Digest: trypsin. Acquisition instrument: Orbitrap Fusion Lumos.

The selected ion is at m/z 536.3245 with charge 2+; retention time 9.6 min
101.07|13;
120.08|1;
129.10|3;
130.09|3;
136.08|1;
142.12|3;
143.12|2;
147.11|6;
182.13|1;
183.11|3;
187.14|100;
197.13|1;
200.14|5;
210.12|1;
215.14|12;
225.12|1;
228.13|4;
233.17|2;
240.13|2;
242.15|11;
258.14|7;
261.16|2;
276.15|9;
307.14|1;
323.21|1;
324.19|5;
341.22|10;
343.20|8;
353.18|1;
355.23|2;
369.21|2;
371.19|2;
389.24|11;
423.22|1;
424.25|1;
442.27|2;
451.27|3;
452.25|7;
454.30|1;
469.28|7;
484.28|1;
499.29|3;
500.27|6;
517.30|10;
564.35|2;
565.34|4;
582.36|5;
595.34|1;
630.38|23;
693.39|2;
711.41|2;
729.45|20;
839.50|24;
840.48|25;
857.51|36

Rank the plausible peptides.
TIQVLQIEK
Chance of being right: 99%

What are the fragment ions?
  147.11 y1
  276.15 y2
  389.24 y3
  517.30 y4
  630.38 y5
  729.45 y6
  857.51 y7
  215.14 b2
  343.20 b3
  442.27 b4
  129.10 y1-H2O
  130.09 y1-NH3
  258.14 y2-H2O
  499.29 y4-H2O
  500.27 y4-NH3
  839.50 y7-H2O
  840.48 y7-NH3
  197.13 b2-H2O
  424.25 b4-H2O
  187.14 a2
  200.14 int QV-CO
  228.13 int QV
  242.15 int IQ
  341.22 int IQV
  353.18 int QIE-H2O
  355.23 int LQI
  371.19 int QIE
  454.30 int IQVL
  469.28 int QVLQ
  484.28 int LQIE
  101.07 Q immonium

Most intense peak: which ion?
m/z 187.14 is identified as a2, representing the first 2 residues (TI), charge 1+, minus CO.